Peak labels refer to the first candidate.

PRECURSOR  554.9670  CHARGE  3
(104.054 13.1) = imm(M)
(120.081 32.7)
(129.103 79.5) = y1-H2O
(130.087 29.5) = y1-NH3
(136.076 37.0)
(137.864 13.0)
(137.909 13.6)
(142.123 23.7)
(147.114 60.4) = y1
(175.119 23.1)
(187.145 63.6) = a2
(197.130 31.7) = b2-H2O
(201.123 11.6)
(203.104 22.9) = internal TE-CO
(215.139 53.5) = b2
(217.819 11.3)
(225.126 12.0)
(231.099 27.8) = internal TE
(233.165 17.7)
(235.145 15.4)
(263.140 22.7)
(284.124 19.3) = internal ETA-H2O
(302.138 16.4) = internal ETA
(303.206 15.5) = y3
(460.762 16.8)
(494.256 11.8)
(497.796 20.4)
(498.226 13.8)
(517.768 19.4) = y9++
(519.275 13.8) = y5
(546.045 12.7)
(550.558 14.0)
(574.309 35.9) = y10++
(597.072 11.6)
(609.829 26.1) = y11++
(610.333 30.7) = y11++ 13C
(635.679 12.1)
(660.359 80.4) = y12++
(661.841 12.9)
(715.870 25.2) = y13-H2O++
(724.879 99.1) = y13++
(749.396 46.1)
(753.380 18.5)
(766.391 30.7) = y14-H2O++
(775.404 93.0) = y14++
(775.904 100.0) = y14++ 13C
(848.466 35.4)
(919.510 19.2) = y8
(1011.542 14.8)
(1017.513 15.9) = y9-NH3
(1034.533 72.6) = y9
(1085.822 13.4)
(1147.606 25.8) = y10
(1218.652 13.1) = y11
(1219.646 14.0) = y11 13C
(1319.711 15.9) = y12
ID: ITETAIDMLRSEGVK (near certain)
PTMs: none | Theoretical neutral mass: 1661.8658 Da | Share of listed intensity explained: 70% | Bond coverage: 10 of 14 | From protein: Ketoisovalerate oxidoreductase subunit VorB (DEACI_0621, A0A8S0Y1U5)

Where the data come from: Sample species: Acididesulfobacillus acetoxydans. Conditions of this sample: strain: DSM 29876; material: cells; medium: anoxic basal medium with glycerol and yeast extract; time: mid-exponential phase; treatment: nitrate as electron acceptor (20 mM nitrate). Proteins were digested with trypsin. Fragmentation by HCD; spectra measured on Orbitrap Exploris 480.